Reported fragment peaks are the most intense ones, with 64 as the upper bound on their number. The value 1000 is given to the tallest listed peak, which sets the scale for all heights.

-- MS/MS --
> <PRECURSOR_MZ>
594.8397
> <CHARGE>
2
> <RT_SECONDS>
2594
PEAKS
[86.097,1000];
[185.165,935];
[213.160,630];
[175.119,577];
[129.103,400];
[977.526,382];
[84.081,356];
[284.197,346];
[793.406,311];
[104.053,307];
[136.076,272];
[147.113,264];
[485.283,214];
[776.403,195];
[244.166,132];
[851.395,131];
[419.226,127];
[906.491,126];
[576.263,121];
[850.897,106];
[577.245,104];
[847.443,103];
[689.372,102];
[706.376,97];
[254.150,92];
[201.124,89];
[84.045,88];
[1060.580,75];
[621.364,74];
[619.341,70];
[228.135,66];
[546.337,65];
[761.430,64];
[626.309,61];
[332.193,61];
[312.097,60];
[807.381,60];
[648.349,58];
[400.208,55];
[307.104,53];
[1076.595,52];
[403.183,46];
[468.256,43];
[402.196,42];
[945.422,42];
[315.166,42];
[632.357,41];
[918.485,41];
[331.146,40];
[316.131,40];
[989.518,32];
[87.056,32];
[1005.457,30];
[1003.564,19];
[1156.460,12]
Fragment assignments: 84.045 is Imm-E-H2O | 84.081 is Imm-K-NH3 | 86.097 is Imm-L/I | 175.119 is y1 | 315.166 is b3 | 648.349 is y5 | 761.430 is y6 | 1003.564 is y8 | 1060.580 is y9
ID: KGEIIVSWTR
Probability correct: 99%
Mods: none
Elemental formula: C54H89N15O15
Monoisotopic mass: 1187.6663 Da
Backbone bonds with an ion: 6 of 9
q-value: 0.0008
From protein: CASP8-associated protein 2 (Casp8ap2, Q9WUF3)
Residues: 1902-1911
Order taken from the database: V6-T9

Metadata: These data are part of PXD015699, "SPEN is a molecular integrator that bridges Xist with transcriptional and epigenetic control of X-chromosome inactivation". Taxonomy: Mus musculus. The sample: material: nuclear extract; extract: GFP-trap immunoprecipitate. The proteins underwent trypsin digestion. Fragmentation by HCD; spectra measured on Q Exactive HF-X.